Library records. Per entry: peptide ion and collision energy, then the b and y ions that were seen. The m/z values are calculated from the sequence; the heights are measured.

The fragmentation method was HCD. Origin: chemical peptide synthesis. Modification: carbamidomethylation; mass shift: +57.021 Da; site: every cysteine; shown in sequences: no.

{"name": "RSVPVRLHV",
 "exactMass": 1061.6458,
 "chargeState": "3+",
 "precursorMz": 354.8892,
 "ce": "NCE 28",
 "moz": [118.086,220.634,244.140,255.145,343.209,348.219,360.729,368.229,404.761,410.264,440.262,473.291,524.330,539.330,623.399,695.431,720.452,808.515,819.520,906.552],
 "intensity": [178,17,80,61,311,774,76,20,322,7,5,999,82,54,59,4,118,40,5,15],
 "ion": ["y_1+","b_4++","b_2+","y_2+","b_3+","b_6++","y_6++","y_3+","b_7++","y_7++","b_4+","b_8++","y_4+","b_5+","y_5+","b_6+","y_6+","b_7+","y_7+","y_8+"]}

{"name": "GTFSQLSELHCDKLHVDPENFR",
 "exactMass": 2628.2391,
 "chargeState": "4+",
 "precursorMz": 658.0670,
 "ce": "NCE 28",
 "moz": [159.076,175.119,393.177,507.244,556.263,585.282,593.958,627.833,636.972,662.326,665.983,703.678,746.364,765.362,770.027,775.374,777.353,819.050,824.397,833.891,876.421,877.420,890.433,954.955,998.471,1013.480,1055.013],
 "intensity": [134,55,22,107,71,24,86,61,31,504,354,447,201,150,71,999,157,29,527,223,112,27,88,68,163,28,126],
 "ion": ["b_2+","y_1+","b_4+","y_8++","y_13+++","b_15+++","y_14+++","y_10++","y_15+++","y_5+","y_16+++","y_17+++","y_18+++","y_12++","b_20+++","y_19+++","y_6+","b_21+++","y_20+++","y_13++","y_7+","b_15++","y_14++","y_15++","y_16++","y_8+","y_17++"]}

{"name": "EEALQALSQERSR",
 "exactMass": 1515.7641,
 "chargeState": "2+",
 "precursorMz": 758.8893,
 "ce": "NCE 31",
 "moz": [175.119,259.092,262.151,330.130,381.696,418.252,443.214,473.757,537.786,547.295,571.272,594.328,629.847,642.309,675.353,694.368,755.393,762.385,875.469,946.506,1074.565,1099.527,1255.628],
 "intensity": [199,138,114,371,14,267,126,55,94,16,81,83,999,143,23,615,73,137,78,138,99,26,41],
 "ion": ["y_1+","b_2+","y_2+","b_3+","y_6++","y_3+","b_4+","y_8++","y_9++","y_4+","b_5+","y_10++","y_11++","b_6+","y_5+","y_12++","b_7+","y_6+","y_7+","y_8+","y_9+","b_10+","b_11+"]}

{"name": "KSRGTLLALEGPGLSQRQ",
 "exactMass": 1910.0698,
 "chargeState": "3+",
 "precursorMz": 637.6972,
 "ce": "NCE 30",
 "moz": [147.076,303.178,322.198,378.740,393.217,414.259,421.728,429.257,431.236,470.801,486.249,518.268,535.322,542.791,563.833,612.359,631.352,640.870,688.374,697.412,785.426,827.510,842.448,883.008,891.995,940.594,971.490,1069.636,1084.575,1126.658,1155.612],
 "intensity": [569,72,24,199,999,698,459,25,120,533,52,660,333,37,254,18,153,90,345,54,980,458,906,31,17,182,376,290,77,219,40],
 "ion": ["y_1+","y_2+","b_6++","b_7++","y_7++","b_8++","y_8++","b_4+","y_3+","b_9++","y_9++","y_4+","b_10++","y_10++","b_11++","b_12++","y_5+","b_13++","y_6+","b_14++","y_7+","b_8+","y_8+","b_17++","y_17++","b_9+","y_9+","b_10+","y_10+","b_11+","y_11+"]}

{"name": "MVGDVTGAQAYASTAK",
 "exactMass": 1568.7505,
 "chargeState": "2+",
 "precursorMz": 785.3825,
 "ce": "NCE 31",
 "moz": [147.113,218.150,231.116,288.138,319.198,403.165,406.230,477.267,502.233,534.770,584.304,603.281,640.330,711.367,719.862,839.426,910.463,930.435,967.484,1068.532,1167.600,1282.627,1339.649,1438.717],
 "intensity": [71,53,441,84,69,553,194,206,88,24,15,41,215,279,17,222,154,19,680,999,229,67,540,25],
 "ion": ["y_1+","y_2+","b_2+","b_3+","y_3+","b_4+","y_4+","y_5+","b_5+","y_11++","y_12++","b_6+","y_6+","y_7+","y_15++","y_8+","y_9+","b_10+","y_10+","y_11+","y_12+","y_13+","y_14+","y_15+"]}